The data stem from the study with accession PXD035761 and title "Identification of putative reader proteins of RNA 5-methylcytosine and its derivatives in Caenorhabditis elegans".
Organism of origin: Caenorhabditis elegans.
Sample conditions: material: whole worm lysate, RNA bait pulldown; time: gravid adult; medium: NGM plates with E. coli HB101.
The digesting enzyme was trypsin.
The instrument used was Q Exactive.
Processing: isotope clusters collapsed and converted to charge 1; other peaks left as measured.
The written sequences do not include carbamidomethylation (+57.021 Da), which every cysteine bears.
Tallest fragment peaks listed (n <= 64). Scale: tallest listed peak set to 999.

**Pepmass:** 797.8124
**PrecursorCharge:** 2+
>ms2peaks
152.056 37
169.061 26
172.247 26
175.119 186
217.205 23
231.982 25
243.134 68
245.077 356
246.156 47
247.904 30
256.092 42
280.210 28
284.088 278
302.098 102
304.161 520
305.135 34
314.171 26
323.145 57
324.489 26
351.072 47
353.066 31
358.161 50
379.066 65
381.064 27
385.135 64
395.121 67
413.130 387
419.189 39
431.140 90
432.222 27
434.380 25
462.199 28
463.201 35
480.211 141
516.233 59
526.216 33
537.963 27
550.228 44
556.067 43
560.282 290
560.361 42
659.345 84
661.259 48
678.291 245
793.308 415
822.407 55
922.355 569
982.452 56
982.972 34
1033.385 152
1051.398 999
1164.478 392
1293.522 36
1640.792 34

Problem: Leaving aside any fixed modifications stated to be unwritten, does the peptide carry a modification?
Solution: Negative.

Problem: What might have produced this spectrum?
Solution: EGDELEEDQMDER
How sure: almost certain, 99%

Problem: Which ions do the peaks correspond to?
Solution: 175.119 [y1], 304.161 [y2], 419.189 [y3], 550.228 [y4], 678.291 [y5], 793.308 [y6], 922.355 [y7], 1051.398 [y8], 1164.478 [y9], 1293.522 [y10], 302.098 [b3], 431.140 [b4], 661.259 [y5-NH3], 1033.385 [y8-H2O], 169.061 [b2-H2O], 284.088 [b3-H2O], 413.130 [b4-H2O], 526.216 [b5-H2O], 243.134 [int(EL)], 245.077 [int(DE)], 358.161 [int(DEL)]

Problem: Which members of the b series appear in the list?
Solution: b3 and b4.